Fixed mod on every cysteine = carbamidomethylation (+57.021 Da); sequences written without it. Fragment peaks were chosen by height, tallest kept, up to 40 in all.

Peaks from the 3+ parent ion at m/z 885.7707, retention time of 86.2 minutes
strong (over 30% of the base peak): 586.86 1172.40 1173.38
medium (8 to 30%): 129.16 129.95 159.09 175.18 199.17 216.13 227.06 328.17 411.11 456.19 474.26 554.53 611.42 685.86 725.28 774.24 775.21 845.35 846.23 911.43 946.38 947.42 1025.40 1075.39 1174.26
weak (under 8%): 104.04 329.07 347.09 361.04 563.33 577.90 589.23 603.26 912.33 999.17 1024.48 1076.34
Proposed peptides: {"KPQNAWWLTNMIPETAGQDIGER": "confident, 99%"}
PTMs: none
Formula: C117H179N33O36S
Explained intensity: 76%
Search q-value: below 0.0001
Protein: Putative virion structural protein 24 (SPN3US_0255, G5DEZ8)
Location: 186-208
Species: Salmonella phage
Neutral mass: 2654.290 Da
Order not fixed by the main ion series: K1-W6, N10-M11, G17-Q18, G21-E22
Peak assignments: 1172.40 y11; 1173.38 y11 isotope; 586.86 y11 2+; 159.09 Imm-W; 685.86 b11 2+; 474.26 y4; 911.43 b7; 774.24 y7; 946.38 y9; 611.42 b10-H2O 2+; 845.35 y8; 725.28 b6; 175.18 y1; 456.19 y4-H2O or b7 2+; 947.42 y9 isotope; 1025.40 b18-NH3 2+ or b18-H2O 2+; 1075.39 y10; 1024.48 b8; 563.33 b9 2+; 912.33 b7 isotope; 589.23 y5; 361.04 y3; 577.90 y11-H2O 2+; 1076.34 y10 isotope; 104.04 Imm-M

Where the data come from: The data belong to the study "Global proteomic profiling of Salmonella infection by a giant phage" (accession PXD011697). Sample source (organism): Salmonella phage SPN3US. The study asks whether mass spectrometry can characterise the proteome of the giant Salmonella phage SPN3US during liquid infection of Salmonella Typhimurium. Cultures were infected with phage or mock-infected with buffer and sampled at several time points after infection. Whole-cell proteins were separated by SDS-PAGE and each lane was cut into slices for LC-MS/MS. The protease here was trypsin. Acquired on Orbitrap Fusion Lumos. Low-resolution MS/MS; allow 0.5 m/z on fragment masses.